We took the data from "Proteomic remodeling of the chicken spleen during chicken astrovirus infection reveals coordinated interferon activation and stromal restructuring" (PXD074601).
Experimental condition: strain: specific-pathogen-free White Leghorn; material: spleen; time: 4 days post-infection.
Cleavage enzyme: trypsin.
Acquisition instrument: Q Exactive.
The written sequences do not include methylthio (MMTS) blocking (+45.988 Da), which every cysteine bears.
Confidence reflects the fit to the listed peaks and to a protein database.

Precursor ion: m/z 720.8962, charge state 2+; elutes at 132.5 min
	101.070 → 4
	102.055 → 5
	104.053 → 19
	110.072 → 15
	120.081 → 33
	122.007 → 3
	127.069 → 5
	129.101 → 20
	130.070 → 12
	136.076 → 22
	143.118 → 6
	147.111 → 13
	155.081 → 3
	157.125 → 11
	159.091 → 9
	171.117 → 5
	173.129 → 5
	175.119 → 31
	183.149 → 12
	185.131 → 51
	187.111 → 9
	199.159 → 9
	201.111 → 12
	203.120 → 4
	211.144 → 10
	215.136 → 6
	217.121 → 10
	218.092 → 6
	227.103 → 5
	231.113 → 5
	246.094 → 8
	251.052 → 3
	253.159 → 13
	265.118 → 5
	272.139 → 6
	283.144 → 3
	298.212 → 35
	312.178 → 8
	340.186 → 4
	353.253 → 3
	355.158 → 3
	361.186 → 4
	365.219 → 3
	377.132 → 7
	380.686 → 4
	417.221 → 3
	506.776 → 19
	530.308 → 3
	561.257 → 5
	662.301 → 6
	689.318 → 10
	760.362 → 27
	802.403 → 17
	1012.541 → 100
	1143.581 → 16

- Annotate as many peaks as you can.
  y9 at 1012.54, b2 at 185.13, b3 at 298.21, y1 at 175.12, y9²⁺ at 506.78, imm M at 104.05, y7 at 802.40, y10 at 1143.58, PL-CO internal at 183.15, y6 at 689.32, PL internal at 211.14, y2-H2O at 272.14, imm E at 102.06, y5 at 561.26, y3 at 361.19, imm Q at 101.07

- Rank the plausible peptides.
  IALMPLLQAEADR, 0.99